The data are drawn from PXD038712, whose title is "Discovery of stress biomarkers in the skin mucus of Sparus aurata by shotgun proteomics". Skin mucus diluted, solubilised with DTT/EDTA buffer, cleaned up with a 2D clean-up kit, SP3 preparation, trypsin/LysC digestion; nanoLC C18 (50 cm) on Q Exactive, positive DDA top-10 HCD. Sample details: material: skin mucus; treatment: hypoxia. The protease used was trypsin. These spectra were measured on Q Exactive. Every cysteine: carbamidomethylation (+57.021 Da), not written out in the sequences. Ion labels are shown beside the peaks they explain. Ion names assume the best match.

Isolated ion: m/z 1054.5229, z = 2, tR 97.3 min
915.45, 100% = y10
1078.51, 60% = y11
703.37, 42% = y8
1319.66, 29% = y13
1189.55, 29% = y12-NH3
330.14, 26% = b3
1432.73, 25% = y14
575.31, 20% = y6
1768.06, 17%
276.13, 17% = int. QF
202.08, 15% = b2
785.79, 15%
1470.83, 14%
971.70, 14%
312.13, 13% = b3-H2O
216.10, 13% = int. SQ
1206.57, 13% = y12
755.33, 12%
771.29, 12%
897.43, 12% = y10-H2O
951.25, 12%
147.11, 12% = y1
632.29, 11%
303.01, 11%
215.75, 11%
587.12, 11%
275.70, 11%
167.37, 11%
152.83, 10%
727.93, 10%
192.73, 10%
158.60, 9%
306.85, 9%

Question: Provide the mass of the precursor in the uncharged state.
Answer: Subtract 1.00728 from the m/z and multiply the result by 2: 2107.031 Da.

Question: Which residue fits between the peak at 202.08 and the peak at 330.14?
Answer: Gap 128.06: glutamine (Q), residue mass 128.06.

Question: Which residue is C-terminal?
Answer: Lysine [K].

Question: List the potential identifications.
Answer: {"NSQFQALLQYPDGASAQAAK": "99%"}